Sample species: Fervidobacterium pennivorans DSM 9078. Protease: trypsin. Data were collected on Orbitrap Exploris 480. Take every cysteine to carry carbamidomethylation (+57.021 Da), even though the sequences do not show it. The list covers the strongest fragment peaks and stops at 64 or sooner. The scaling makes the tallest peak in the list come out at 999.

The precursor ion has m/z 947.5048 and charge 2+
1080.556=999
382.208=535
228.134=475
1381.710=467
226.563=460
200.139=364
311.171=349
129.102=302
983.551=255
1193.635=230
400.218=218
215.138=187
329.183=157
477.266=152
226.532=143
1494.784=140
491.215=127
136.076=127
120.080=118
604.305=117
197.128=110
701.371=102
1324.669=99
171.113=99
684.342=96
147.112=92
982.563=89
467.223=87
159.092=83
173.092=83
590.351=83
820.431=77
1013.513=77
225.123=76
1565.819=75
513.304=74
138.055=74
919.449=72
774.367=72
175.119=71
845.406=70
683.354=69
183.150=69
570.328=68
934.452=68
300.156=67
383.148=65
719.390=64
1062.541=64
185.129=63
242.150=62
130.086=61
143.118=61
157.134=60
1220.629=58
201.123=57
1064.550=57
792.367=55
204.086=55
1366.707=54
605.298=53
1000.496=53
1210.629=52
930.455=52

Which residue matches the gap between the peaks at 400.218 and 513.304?
The gap comes to 113.086. The residue that fits is leucine or isoleucine (L/I), residue mass 113.084.

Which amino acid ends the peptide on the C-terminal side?
That is lysine (K).

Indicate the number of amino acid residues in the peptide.
The peptide is 18 residues long.

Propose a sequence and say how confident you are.
NLTAIGMIPYTEITSAAK (99%)

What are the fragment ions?
129.102 y1-H2O
130.086 y1-NH3
136.076 immonium Y
143.118 internal IG-CO
147.112 y1
157.134 internal AI-CO
171.113 internal IG
173.092 internal TA
185.129 internal AI
197.128 internal LT-H2O
200.139 a2
201.123 y2-NH3
215.138 internal LT
228.134 b2
242.150 internal AIG
311.171 b3-H2O
329.183 b3
382.208 b4-H2O
400.218 b4
477.266 y5
491.215 internal PYTE
513.304 b5
570.328 b6
590.351 y6
683.354 b7-H2O
684.342 b7-NH3
701.371 b7
719.390 y7
820.431 y8
1062.541 y10-H2O
1080.556 y10
1193.635 y11
1324.669 y12
1381.710 y13
1494.784 y14
1565.819 y15

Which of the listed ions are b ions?
b2, b3, b4, b5, b6 and b7.

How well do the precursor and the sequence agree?
Using the theoretical m/z of 947.5032, one obtains an error of +1.7 ppm.

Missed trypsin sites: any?
No.